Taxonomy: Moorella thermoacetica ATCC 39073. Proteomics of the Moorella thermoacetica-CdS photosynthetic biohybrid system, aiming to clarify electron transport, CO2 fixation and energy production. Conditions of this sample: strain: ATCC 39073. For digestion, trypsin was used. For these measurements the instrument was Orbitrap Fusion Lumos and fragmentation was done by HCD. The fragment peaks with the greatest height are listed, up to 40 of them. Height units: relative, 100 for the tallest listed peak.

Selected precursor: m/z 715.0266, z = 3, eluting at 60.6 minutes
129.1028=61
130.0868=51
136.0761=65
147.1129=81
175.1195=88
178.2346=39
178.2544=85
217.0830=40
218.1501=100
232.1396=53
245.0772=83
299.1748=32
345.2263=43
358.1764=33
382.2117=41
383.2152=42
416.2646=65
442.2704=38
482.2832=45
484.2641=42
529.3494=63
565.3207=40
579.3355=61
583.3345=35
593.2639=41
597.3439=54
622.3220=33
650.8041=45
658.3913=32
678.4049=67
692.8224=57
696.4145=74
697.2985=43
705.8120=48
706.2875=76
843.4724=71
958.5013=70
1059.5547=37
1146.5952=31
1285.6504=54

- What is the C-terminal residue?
  Arginine (R).

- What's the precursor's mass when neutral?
  2142.058 Da, the result of (m/z minus 1.00728) times 3.

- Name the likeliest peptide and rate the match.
  1) VSAGQTIADGPSTDQGELALGR (confidence 0.99)

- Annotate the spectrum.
  175.1195 is y1, 843.4724 is y8, 958.5013 is y9, 416.2646 is y4, 529.3494 is y5, 232.1396 is y2, 345.2263 is y3, 1059.5547 is y10, 622.3220 is y12++, 358.1764 is int AGQT, 658.3913 is y6